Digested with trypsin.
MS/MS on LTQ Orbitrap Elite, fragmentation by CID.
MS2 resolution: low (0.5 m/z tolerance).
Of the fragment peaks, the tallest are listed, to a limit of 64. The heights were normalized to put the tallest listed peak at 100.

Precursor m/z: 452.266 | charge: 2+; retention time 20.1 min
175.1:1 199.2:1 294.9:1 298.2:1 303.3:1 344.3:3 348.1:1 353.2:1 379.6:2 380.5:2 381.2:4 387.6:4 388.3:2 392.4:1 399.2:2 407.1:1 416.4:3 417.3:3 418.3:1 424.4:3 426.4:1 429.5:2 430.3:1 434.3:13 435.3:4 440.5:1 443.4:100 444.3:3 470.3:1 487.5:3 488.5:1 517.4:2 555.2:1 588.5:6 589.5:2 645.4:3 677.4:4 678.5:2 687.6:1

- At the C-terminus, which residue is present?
  R, that is, arginine.

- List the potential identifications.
  ESVTALKR, probability 0.99

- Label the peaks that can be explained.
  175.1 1 unassigned
199.2 1 unassigned
294.9 1 unassigned
298.2 1 unassigned
303.3 1 unassigned
344.3 3 y6^2+
348.1 1 unassigned
353.2 1 unassigned
379.6 2 unassigned
380.5 2 unassigned
381.2 4 unassigned
387.6 4 unassigned
388.3 2 unassigned
392.4 1 unassigned
399.2 2 unassigned
407.1 1 unassigned
416.4 3 y3
417.3 3 b4
418.3 1 unassigned
424.4 3 unassigned
426.4 1 unassigned
429.5 2 unassigned
430.3 1 unassigned
434.3 13 unassigned
435.3 4 unassigned
440.5 1 unassigned
443.4 100 precursor-18^2+
444.3 3 unassigned
470.3 1 unassigned
487.5 3 y4
488.5 1 unassigned
517.4 2 unassigned
555.2 1 unassigned
588.5 6 y5
589.5 2 y5 M+1
645.4 3 unassigned
677.4 4 unassigned
678.5 2 unassigned
687.6 1 unassigned

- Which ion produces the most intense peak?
  It is precursor-18^2+ at m/z 443.4: the whole peptide after loss of water.

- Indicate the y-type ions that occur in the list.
  y3, y4, y5 and y6.

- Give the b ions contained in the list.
  b4.